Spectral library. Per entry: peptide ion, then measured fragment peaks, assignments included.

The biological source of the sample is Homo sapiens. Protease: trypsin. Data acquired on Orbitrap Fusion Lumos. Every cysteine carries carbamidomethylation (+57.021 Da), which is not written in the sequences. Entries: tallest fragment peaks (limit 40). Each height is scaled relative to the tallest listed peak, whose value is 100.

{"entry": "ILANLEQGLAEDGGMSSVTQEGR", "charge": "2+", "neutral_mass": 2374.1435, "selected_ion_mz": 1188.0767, "ions": {"163.059": 10.11,"168.065": 9.80,"175.119": [10.03, "y1"],"199.180": [19.82, "a2"],"204.086": 21.08,"227.175": [24.14, "b2"],"228.134": [18.45, "int NL"],"232.139": [30.79, "y2"],"298.212": [11.53, "b3"],"299.170": [34.22, "int LAN"],"357.173": 10.19,"361.182": [19.22, "y3"],"384.260": [13.68, "a4"],"412.255": [35.75, "b4"],"428.216": [10.85, "int ANLE"],"524.259": 14.00,"525.342": [14.61, "b5"],"541.298": 14.18,"590.290": [52.00, "y5"],"689.358": [14.35, "y6"],"776.388": [24.31, "y7"],"839.461": [14.25, "b8"],"863.426": [27.32, "y8"],"947.490": 10.80,"1051.476": [15.27, "y10"],"1108.503": [96.25, "y11"],"1223.535": [62.44, "y12"],"1334.549": [10.69, "y13-H2O"],"1352.566": [50.08, "y13"],"1423.610": [100.00, "y14"],"1536.667": 11.70,"1537.684": 17.68,"1593.714": [99.18, "y16"],"1595.695": 15.00,"1704.748": [17.22, "y17-NH3"],"1721.777": [33.56, "y17"],"1723.808": 14.21,"1815.783": 11.24,"1850.801": [34.65, "y18"],"1851.827": 30.57}}
ID confidence: high